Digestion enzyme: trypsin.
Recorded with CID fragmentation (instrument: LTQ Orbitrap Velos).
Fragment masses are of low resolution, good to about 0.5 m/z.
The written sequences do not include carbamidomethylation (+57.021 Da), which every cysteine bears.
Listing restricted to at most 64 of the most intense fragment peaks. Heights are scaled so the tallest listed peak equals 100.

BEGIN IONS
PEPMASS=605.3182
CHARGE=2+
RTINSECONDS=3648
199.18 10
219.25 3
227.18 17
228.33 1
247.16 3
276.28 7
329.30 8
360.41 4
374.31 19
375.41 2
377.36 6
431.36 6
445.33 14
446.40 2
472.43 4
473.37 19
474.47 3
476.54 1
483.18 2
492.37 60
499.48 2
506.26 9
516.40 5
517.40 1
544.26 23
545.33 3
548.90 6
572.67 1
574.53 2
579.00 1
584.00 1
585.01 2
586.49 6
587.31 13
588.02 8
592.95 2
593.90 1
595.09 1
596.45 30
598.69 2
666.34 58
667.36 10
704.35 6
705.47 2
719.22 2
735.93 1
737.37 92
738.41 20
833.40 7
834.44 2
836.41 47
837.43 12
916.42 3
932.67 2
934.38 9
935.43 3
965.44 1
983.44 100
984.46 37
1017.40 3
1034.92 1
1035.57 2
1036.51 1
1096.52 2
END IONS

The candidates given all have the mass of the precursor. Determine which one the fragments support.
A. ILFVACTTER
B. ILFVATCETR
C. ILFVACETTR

Option C, ILFVACETTR.

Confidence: 0.99
Peak assignments: 199.18 a2, 227.18 b2, 276.28 y2, 374.31 b3, 375.41 b3 isotope, 377.36 y3, 445.33 a4, 473.37 b4, 474.47 b4 isotope, 492.37 y8^2, 506.26 y4, 516.40 a5, 544.26 b5, 545.33 b5 isotope, 548.90 y9^2, 596.45 precursor-H2O^2, 666.34 y5, 667.36 y5 isotope, 704.35 b6, 705.47 b6 isotope, 737.37 y6, 738.41 y6 isotope, 833.40 b7, 834.44 b7 isotope, 836.41 y7, 837.43 y7 isotope, 916.42 b8-H2O, 934.38 b8, 935.43 b8 isotope, 983.44 y8, 984.46 y8 isotope, 1017.40 b9-H2O, 1035.57 b9, 1036.51 b9 isotope, 1096.52 y9